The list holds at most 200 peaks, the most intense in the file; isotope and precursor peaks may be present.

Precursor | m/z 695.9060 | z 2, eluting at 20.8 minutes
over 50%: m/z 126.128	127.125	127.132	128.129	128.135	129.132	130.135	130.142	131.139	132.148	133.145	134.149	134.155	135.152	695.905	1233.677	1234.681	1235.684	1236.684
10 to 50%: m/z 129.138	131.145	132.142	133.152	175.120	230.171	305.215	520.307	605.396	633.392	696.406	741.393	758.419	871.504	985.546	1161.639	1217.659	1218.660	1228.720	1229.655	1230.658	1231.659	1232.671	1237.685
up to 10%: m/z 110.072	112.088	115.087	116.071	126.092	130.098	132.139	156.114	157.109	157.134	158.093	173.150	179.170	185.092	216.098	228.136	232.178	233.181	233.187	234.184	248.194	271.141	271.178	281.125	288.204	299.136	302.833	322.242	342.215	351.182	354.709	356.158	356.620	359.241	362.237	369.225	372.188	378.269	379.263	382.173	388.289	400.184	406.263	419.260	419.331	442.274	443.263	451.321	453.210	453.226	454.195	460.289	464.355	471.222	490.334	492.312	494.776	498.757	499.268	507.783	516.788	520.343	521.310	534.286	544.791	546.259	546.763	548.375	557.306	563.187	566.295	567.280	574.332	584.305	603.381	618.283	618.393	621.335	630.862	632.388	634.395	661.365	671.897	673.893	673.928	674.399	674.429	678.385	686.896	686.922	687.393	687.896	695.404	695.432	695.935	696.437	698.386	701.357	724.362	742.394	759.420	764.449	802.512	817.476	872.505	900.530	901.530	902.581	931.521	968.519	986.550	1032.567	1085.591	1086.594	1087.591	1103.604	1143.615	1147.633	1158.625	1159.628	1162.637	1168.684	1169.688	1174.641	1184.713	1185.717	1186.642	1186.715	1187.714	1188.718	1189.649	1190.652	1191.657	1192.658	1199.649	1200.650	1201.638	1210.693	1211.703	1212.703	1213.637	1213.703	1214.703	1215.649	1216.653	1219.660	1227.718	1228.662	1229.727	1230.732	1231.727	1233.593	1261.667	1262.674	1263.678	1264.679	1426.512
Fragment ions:
| m/z | ion |
|---|---|
| 695.905 | prec++ |
| 130.135 | reporter ion |
| 130.142 | reporter ion |
| 135.152 | reporter ion |
| 128.135 | reporter ion |
| 127.125 | reporter ion |
| 132.148 | reporter ion |
| 127.132 | reporter ion |
| 128.129 | reporter ion |
| 129.132 | reporter ion |
| 133.145 | reporter ion |
| 134.149 | reporter ion |
| 126.128 | reporter ion |
| 131.139 | reporter ion |
| 134.155 | reporter ion |
| 131.145 | reporter ion |
| 129.138 | reporter ion |
| 132.142 | reporter ion |
| 633.392 | b3 |
| 133.152 | reporter ion |
| 175.120 | y1 |
| 758.419 | y7 |
| 696.406 | prec++ isotope |
| 520.307 | b2 |
| 985.546 | y9 |
| 305.215 | intact tag |
| 741.393 | y7-NH3 |
| 605.396 | a3 |
| 871.504 | y8 |
| 158.093 | y1-NH3 |
| 406.263 | b1 |
| 584.305 | internal PSNTAL |
| 400.184 | internal PSNT |
| 471.222 | internal PSNTA |
| 687.393 | prec-NH3++ |
| 359.241 | y3 |
| 968.519 | y9-NH3 |
| 574.332 | y5 |
| 557.306 | y5-NH3 |
| 817.476 | b5 |
| 299.136 | internal PSN |
| 460.289 | y4 |
| 271.178 | y2-NH3 |
| 759.420 | y7 isotope |
| 931.521 | b6 |
| 112.088 | immonium R-NH3 |
| 634.395 | b3 isotope |
| 661.365 | y6 |
| 872.505 | y8 isotope |
| 492.312 | a2 |
| 378.269 | a1 |
| 342.215 | y3-NH3 |
| 281.125 | internal PSN-H2O |
| 1103.604 | b8 |
| 687.896 | prec-NH3++ isotope |
| 157.109 | y1-H2O |
| 686.896 | prec-H2O++ |
| 288.204 | y2 |
| 521.310 | b2 isotope |
| 986.550 | y9 isotope |
| 1085.591 | b8-H2O |
| 742.394 | y7-NH3 isotope |
| 442.274 | y4-H2O |
| 1032.567 | b7 |
| 132.139 | reporter ion |
| 443.263 | y4-NH3 |
Top candidate: [TMTpro]-TNLPSNTALR [firm, 99%]
PTMs: a TMTpro tag on the N-terminus
Calculated mass: 1389.7901 Da
Precursor mass error: +5.3 ppm
Explained intensity: 66%
Bonds covered: 9 of 9
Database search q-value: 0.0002
Protein: Aldehyde oxidase 1 (Aox1, O54754)
Organism: Mus musculus
Stretches of unproven order: none

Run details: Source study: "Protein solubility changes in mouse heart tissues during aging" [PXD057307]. This one is from Mus musculus. Experimental condition: material: heart tissue; fraction: 31. Proteins were subjected to digestion with trypsin. Setup: Q Exactive HF, HCD.